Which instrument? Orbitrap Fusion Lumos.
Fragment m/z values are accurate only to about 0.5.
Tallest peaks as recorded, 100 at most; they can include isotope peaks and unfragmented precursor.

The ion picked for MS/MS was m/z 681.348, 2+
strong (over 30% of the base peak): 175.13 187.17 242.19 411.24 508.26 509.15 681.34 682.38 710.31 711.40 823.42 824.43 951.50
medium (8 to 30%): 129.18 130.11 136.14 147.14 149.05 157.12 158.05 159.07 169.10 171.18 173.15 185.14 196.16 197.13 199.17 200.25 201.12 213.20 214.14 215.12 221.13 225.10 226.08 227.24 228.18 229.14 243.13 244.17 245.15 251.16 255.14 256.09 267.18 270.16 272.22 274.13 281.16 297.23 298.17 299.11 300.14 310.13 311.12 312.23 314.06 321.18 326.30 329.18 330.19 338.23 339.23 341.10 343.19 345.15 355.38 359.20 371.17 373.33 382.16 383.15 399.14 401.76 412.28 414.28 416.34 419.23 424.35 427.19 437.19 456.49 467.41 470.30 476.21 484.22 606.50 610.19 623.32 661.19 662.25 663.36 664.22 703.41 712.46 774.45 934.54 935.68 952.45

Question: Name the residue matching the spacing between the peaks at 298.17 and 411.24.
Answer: Observed difference: 113.07. Matching residue: leucine or isoleucine (L/I). Residue mass: 113.08.

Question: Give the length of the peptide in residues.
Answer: A total of 11 residues.

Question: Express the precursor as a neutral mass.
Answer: By the relation M = (m/z − 1.00728) × 2, M is 1360.681 Da.

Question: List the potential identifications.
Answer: [Ammonia-loss]-QWIQISDAVYR
Estimated confidence: 0.99
Lower-ranked matches: none

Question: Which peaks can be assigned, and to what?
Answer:
y6: 710.31
y4: 508.26
y1: 175.13
y7: 823.42
y6 isotope: 711.40
y8: 951.50
b3: 411.24
immonium Y: 136.14
y2: 338.23
y5: 623.32
y2-NH3: 321.18
immonium W: 159.07
y8 isotope: 952.45
b2: 298.17
a3: 383.15
a2: 270.16
b2-NH3: 281.16
y3: 437.19
y3-H2O: 419.23
y1-H2O: 157.12

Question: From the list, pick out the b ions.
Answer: b2 and b3.

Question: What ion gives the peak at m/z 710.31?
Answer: The ion at m/z 710.31 is y6, corresponding to the last 6 residues (SDAVYR), charge 1+.

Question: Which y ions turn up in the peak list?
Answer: y1, y2, y3, y4, y5, y6, y7 and y8.